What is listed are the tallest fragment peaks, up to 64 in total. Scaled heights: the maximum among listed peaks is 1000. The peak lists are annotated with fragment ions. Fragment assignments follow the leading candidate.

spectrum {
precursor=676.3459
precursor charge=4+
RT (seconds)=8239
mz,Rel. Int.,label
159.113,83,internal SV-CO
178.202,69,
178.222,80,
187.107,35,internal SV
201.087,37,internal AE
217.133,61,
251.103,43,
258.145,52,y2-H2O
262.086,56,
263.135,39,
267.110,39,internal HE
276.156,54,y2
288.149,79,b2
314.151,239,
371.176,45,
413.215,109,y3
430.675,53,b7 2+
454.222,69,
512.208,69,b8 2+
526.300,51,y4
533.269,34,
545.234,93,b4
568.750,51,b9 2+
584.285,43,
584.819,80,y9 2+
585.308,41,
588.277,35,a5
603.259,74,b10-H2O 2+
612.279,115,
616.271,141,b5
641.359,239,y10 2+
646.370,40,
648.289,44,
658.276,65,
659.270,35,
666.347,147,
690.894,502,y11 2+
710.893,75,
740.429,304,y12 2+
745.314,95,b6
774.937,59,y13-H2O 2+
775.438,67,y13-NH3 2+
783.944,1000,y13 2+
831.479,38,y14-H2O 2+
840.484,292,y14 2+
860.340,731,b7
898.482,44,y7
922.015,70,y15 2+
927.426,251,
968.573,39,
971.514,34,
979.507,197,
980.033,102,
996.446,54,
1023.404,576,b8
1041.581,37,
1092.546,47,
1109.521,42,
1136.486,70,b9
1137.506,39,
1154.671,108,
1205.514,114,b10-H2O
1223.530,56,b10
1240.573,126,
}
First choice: RMPC(+57.02)AEDYLSVVLNRLC(+57.02)VLHEK, near certain, 99%
PTMs: carbamidomethylation on C4 and carbamidomethylation on C17 | Precursor error: +1.6 ppm | Share of listed intensity explained: 69% | Backbone bonds with an ion: 15 of 21 | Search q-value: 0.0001 | Observed mass: 2701.354 Da | Residues whose order the peaks leave open: R1-M2, P3-C4, N14-R15, L16-V18, E21-K22

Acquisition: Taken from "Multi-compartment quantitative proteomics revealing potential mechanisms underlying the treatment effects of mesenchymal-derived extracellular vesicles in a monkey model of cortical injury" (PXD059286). Material from Macaca mulatta was analysed. Sample details: material: depleted plasma; health: cortical injury of primary motor cortex; time: 14 days after injury (before second infusion). The proteins were cleaved with trypsin. The mass spectrometer used was Orbitrap Fusion Lumos, with HCD as the fragmentation method.